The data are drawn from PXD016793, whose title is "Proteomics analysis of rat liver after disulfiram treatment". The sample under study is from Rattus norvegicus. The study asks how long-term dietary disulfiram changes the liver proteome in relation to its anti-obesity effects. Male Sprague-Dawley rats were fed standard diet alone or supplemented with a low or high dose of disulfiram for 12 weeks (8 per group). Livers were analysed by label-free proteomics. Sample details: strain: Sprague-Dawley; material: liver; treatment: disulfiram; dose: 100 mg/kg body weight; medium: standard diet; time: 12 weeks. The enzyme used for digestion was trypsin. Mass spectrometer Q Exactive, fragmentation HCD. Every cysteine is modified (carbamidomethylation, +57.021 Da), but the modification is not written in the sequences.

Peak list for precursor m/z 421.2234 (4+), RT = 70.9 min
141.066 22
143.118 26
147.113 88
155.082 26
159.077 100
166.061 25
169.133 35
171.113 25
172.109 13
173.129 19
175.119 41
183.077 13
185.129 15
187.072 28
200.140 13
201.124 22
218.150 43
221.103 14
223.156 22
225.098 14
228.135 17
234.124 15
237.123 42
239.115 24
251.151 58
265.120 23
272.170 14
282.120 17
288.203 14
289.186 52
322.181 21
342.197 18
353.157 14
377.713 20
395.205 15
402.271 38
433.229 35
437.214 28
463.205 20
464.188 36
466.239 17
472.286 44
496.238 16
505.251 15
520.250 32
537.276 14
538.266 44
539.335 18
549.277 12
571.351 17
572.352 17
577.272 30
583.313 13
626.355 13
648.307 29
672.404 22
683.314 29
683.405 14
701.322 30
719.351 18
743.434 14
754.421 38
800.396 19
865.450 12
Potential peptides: {"N(+0.98)AIHTYVQAGSHIAAK": "secure, 98%"}
Modifications: deamidation on N1
Formula: C74H116N22O23
Calculated monoisotopic mass: 1680.8584 Da
Share of listed intensity explained: 60%
Bond coverage: 13 of 15
Taxon: Rattus norvegicus
Order taken from the database: N1-A2, I3-H4
What each peak is: y1 147.113; y2 218.150; y3 289.186; y4 402.271; y5 539.335; y6 626.355; y7++ 342.197; y8 754.421; y8++ 377.713; b2 187.072; b4 437.214; b5 538.266; b6 701.322; b7 800.396; y2-H2O 200.140; y2-NH3 201.124; y9-NH3 865.450; y9-NH3++ 433.229; b5-H2O 520.250; b6-H2O 683.314; a2 159.077; internal AI 185.129; internal HT-H2O 221.103; internal IH-CO 223.156; internal SH 225.098; internal VQ 228.135; internal TY-CO 237.123; internal HT 239.115; internal IH 251.151; internal TY 265.120; internal GSH 282.120; internal AGSH 353.157; internal GSHI 395.205